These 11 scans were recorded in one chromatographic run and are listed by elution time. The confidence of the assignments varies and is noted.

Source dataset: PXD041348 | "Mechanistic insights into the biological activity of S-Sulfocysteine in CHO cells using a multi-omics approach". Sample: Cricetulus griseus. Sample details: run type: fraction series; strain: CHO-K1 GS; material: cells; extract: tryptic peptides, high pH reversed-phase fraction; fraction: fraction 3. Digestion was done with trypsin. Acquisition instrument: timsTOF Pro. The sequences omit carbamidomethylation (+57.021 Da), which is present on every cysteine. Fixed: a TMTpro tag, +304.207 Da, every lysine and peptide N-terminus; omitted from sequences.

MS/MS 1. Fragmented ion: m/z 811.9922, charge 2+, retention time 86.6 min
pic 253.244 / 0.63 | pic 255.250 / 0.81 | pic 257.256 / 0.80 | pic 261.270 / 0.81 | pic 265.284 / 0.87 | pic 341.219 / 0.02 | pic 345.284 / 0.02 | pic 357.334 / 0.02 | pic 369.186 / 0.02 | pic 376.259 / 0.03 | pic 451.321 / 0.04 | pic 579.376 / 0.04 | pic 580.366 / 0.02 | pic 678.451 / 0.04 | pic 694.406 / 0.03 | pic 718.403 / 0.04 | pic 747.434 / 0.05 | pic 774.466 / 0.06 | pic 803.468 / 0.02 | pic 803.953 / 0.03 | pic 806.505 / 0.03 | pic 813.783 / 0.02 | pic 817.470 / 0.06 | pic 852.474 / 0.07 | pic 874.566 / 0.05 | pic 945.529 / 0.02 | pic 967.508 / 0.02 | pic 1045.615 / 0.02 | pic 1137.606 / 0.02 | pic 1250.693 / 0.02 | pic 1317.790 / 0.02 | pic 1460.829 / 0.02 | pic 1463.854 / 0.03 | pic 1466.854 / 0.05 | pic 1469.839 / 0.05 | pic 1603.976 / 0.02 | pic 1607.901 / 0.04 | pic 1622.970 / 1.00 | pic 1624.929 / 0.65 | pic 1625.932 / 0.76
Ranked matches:
* DGGALVQVQK - 0.45
* another sequence or form - 0.55
Assigned peaks: [(451.321, "y1"), (579.376, "y2"), (678.451, "y3"), (718.403, "b5"), (803.468, "precursor-NH3++"), (806.505, "y4"), (817.470, "b6"), (945.529, "b7"), (1622.970, "precursor")]

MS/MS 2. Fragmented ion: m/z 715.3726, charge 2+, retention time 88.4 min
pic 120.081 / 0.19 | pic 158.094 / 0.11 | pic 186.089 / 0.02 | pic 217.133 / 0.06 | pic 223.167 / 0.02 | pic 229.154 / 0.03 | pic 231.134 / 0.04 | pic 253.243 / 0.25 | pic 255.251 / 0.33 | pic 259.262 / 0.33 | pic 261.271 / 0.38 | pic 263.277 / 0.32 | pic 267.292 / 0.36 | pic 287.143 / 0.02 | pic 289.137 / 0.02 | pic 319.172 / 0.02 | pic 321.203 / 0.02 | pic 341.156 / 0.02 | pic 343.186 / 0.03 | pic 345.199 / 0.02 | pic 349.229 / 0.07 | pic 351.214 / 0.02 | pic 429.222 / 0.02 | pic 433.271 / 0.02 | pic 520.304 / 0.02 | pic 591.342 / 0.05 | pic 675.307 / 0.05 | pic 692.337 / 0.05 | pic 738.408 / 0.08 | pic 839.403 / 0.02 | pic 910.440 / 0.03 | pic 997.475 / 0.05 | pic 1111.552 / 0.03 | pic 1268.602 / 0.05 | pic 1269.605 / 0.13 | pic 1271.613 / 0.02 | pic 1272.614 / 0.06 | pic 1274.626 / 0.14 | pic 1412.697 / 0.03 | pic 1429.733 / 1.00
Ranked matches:
* QSAFPFESGR - 0.85
* another sequence or form - 0.15
Precursor error: -1.1 ppm | Bond coverage: 5 of 9 | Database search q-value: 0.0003
Assigned peaks: [(120.081, "imm. F"), (158.094, "y1-NH3"), (289.137, "y5-H2O++"), (319.172, "y3"), (433.271, "b1"), (520.304, "b2"), (591.342, "b3"), (675.307, "y6-NH3"), (692.337, "y6"), (738.408, "b4"), (839.403, "y7"), (910.440, "y8"), (997.475, "y9"), (1429.733, "precursor")]

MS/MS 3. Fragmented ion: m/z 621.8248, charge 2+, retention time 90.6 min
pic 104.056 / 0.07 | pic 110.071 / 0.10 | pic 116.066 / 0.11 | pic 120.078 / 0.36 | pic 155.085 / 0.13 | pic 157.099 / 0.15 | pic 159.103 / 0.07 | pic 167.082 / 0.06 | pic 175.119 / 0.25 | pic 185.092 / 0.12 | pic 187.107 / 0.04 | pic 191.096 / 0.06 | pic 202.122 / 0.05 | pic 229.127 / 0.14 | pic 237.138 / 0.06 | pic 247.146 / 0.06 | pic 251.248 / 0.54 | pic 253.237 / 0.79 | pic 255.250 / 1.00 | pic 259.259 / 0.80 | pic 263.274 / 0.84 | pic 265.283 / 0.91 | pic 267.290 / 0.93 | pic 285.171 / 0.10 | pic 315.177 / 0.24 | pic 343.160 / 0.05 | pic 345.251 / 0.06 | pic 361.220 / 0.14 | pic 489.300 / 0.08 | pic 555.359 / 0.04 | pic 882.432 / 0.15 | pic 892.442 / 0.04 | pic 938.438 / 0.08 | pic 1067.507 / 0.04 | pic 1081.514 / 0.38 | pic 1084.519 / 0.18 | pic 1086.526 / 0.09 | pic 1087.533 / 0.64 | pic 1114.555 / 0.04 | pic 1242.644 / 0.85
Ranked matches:
* PSMFDVSR - 0.45
* another sequence or form - 0.55
Assigned peaks: [(120.078, "imm. F"), (175.119, "y1"), (361.220, "y3"), (489.300, "b2"), (882.432, "b5"), (1242.644, "precursor")]

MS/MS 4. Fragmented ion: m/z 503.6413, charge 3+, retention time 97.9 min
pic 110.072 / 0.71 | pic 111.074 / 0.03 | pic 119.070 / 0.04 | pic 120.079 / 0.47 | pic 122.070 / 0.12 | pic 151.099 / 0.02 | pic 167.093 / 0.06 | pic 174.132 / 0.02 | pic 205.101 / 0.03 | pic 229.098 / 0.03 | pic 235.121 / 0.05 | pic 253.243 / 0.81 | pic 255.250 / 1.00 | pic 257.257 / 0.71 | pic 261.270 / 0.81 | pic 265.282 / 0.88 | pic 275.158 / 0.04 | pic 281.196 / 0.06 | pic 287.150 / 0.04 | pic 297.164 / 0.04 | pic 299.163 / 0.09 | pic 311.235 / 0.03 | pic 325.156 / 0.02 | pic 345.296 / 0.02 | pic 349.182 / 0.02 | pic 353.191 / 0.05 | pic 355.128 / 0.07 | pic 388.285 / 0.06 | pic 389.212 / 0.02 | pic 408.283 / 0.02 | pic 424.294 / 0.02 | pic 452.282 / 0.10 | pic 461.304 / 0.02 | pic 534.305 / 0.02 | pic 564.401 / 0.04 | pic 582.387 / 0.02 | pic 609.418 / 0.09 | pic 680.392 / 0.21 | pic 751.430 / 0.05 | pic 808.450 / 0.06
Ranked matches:
* FLDAGHKL - 0.70
* another sequence or form - 0.30
Assigned peaks: [(110.072, "imm. H"), (111.074, "imm. H 13C"), (120.079, "imm. F"), (452.282, "b1"), (564.401, "y2"), (680.392, "b3"), (751.430, "b4"), (808.450, "b5")]

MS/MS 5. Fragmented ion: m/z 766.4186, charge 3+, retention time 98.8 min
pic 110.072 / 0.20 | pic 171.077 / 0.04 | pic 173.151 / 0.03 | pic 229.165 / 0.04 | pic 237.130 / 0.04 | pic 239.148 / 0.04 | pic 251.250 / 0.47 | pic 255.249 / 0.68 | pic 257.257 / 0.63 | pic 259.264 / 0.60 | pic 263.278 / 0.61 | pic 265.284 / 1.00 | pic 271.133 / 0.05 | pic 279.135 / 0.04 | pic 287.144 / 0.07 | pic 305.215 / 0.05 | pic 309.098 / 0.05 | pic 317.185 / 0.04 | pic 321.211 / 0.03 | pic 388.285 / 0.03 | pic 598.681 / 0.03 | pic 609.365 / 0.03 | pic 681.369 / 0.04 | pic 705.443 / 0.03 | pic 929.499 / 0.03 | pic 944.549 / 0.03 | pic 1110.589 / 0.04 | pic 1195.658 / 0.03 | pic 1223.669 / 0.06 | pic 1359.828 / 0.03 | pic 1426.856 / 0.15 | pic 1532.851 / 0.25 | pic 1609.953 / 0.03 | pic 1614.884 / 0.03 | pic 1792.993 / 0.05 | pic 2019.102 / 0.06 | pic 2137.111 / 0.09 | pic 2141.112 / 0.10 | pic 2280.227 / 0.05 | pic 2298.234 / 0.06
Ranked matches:
* LSVTSTCGLHKPEPY - 0.45
* another sequence or form - 0.55
Assigned peaks: [(110.072, "imm. H"), (279.135, "y2"), (305.215, "intact tag"), (705.443, "b4"), (1110.589, "b8"), (1223.669, "b9"), (1792.993, "b11"), (2019.102, "b13")]

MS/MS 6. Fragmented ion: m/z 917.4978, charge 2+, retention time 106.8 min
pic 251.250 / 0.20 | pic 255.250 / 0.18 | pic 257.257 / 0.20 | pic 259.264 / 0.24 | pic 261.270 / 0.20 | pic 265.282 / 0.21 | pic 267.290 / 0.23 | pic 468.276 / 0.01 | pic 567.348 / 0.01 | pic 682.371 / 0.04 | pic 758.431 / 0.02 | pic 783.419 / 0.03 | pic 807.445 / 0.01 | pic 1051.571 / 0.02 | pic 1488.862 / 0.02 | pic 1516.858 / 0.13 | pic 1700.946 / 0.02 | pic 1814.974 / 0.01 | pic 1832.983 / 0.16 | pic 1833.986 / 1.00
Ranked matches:
* YVDTPFGKPSD - 0.90
Precursor error: +0.3 ppm | Bond coverage: 7 of 10 | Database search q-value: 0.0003 | Taxon: Cricetulus griseus | Specificity: one end was not made by the enzyme
Assigned peaks: [(468.276, "b1"), (567.348, "b2"), (682.371, "b3"), (783.419, "b4"), (807.445, "y5"), (1051.571, "y7"), (1488.862, "a8"), (1516.858, "b8"), (1700.946, "b10"), (1833.986, "precursor")]

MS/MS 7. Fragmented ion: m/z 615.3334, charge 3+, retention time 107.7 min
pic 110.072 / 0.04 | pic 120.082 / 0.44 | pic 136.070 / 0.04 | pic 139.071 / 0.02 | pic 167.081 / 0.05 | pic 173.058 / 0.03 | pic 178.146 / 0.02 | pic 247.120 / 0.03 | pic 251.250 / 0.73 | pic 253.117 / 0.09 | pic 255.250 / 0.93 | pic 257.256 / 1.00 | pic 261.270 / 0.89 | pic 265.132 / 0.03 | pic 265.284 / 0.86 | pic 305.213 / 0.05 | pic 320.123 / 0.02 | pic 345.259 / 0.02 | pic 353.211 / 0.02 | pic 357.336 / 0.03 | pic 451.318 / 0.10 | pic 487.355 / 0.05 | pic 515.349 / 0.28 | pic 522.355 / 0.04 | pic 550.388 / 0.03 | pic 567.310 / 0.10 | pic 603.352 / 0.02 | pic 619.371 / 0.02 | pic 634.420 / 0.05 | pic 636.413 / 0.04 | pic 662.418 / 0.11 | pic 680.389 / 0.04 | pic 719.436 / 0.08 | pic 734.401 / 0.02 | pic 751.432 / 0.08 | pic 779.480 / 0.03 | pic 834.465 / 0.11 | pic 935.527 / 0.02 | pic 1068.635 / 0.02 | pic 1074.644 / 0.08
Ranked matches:
* PLFGDQMDNAK - 0.98
Precursor error: -0.6 ppm | Bond coverage: 6 of 10 | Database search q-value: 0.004 | Taxon: Cricetulus griseus | Specificity: one end was not made by the enzyme
Assigned peaks: [(120.082, "imm. F"), (305.213, "intact tag"), (320.123, "internal FGD"), (451.318, "y1"), (487.355, "a2"), (515.349, "b2"), (522.355, "y2"), (619.371, "y3-NH3"), (634.420, "a3"), (662.418, "b3"), (719.436, "b4"), (734.401, "y4-NH3"), (834.465, "b5")]

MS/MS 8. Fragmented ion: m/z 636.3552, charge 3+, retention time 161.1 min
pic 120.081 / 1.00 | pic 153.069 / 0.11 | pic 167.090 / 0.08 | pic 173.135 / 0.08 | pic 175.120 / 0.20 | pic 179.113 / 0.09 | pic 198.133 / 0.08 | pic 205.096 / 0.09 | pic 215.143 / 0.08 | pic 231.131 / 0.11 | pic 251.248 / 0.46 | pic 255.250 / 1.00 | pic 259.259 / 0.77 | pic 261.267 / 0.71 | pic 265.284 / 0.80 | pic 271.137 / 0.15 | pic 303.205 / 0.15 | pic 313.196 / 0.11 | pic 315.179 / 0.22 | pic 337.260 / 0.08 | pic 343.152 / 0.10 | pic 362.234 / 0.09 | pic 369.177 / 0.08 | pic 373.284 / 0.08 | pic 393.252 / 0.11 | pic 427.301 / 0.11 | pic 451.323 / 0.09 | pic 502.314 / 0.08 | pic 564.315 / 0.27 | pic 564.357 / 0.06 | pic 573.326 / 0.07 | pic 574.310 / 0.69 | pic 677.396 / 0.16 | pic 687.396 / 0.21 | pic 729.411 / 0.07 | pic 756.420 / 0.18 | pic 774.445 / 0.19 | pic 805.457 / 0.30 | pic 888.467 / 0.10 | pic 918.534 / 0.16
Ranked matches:
* GPDLSNTLQIFLER - 0.99
Precursor error: -2.5 ppm | Bond coverage: 10 of 13 | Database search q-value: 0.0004 | Specificity: one end was not made by the enzyme
Assigned peaks: [(120.081, "imm. F"), (175.120, "y1"), (362.234, "b1"), (564.315, "y4"), (574.310, "b3"), (677.396, "y5"), (687.396, "b4"), (756.420, "b5-H2O"), (774.445, "b5"), (805.457, "y6"), (888.467, "b6"), (918.534, "y7")]

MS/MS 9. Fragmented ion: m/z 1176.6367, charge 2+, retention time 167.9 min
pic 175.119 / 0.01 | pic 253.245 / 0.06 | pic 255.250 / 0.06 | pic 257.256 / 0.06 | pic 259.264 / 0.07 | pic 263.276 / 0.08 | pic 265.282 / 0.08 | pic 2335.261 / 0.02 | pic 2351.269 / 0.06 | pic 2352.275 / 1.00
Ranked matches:
* SQLLQEDFLNVADLSSLR - 0.60
* another sequence or form - 0.40
Assigned peaks: [(175.119, "y1"), (2352.275, "precursor")]

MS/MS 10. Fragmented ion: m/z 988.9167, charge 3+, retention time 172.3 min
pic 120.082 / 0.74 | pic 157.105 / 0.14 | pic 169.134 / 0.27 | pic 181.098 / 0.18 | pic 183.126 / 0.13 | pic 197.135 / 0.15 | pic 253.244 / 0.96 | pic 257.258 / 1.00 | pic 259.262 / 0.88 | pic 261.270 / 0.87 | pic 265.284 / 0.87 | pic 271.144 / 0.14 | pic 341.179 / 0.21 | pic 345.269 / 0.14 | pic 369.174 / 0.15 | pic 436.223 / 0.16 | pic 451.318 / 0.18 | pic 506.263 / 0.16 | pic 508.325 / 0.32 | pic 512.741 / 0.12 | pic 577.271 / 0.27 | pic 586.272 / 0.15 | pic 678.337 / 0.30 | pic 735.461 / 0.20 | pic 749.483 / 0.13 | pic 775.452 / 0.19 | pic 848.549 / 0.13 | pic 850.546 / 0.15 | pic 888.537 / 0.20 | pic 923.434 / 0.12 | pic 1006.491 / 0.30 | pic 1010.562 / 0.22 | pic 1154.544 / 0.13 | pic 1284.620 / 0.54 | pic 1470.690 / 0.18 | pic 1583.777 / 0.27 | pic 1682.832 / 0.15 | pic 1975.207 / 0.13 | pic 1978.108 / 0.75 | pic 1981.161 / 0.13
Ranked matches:
* LDLEIVPPPVDPSMPVILNIGK - 0.70
* another sequence or form - 0.30
Assigned peaks: [(451.318, "y1"), (735.461, "y4"), (775.452, "b4"), (848.549, "y5"), (888.537, "b5"), (1978.108, "y16")]

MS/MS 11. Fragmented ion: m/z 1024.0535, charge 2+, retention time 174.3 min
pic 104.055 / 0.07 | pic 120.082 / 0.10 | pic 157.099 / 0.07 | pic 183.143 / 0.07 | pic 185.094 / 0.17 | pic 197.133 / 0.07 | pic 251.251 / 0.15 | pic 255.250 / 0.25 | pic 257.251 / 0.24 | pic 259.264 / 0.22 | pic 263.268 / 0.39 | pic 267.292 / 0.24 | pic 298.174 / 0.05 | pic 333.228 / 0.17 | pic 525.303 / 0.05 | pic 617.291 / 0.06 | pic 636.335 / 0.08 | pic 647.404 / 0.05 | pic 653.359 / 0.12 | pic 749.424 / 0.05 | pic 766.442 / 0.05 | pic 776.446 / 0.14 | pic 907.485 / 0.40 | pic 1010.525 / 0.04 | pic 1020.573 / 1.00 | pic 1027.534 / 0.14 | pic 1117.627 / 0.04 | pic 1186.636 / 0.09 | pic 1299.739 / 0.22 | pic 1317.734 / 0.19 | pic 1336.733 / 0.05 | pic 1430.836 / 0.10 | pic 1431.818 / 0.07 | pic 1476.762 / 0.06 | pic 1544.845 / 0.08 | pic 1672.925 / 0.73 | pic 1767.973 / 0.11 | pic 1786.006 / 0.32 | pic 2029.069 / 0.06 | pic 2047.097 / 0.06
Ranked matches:
* QLTEMLPSILNQLGAD - 0.99
Precursor error: -3.3 ppm | Bond coverage: 10 of 15 | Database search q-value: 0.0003 | Specificity: one end was not made by the enzyme
Assigned peaks: [(104.055, "imm. M"), (298.174, "internal LPS"), (525.303, "internal PSILN"), (617.291, "y6"), (647.404, "b3"), (653.359, "internal PSILNQ"), (776.446, "b4"), (907.485, "b5"), (1010.525, "y10-NH3"), (1020.573, "b6"), (1027.534, "y10"), (1117.627, "b7"), (1186.636, "b8-H2O"), (1299.739, "b9-H2O"), (1317.734, "b9"), (1430.836, "b10"), (1544.845, "b11"), (1672.925, "b12"), (1767.973, "b13-H2O"), (1786.006, "b13"), (2047.097, "precursor")]